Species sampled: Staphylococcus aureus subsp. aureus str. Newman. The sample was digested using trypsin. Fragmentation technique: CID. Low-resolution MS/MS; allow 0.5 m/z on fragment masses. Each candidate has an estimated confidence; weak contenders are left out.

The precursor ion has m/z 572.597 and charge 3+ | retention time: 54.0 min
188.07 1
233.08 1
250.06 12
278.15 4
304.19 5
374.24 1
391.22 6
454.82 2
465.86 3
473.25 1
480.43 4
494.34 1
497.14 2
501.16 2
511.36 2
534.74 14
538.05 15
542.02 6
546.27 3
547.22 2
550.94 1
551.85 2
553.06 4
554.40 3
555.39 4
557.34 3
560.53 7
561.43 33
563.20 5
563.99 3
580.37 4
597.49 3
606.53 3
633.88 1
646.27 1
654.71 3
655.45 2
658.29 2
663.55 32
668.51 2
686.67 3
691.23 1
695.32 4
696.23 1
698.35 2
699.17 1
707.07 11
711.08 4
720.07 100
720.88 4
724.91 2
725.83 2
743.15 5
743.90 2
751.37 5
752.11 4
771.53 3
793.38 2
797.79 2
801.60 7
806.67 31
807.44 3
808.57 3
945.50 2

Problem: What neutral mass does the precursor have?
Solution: Result 1714.769 Da; calc: (m/z − 1.00728) × 3.

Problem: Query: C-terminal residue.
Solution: It is arginine (R).

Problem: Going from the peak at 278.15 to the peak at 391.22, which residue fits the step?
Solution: The gap is 113.07, which matches leucine or isoleucine (L/I), residue mass 113.08.

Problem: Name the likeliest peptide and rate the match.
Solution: NYLNEHHIDFEER 99%

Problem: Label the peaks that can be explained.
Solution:
y2 +ER 304.19
y4 +FE 580.37
y5 +D 695.32
y7 +HI 945.50
y8²⁺ +H 542.02
y10²⁺ +NE 663.55
y11²⁺ +L 720.07
y12²⁺ +Y 801.60
y12³⁺ 534.74
b2 +NY 278.15
b3 +L 391.22
b8²⁺ 511.36
b11²⁺ +DFE 707.07
a2 250.06
y5 13C 696.23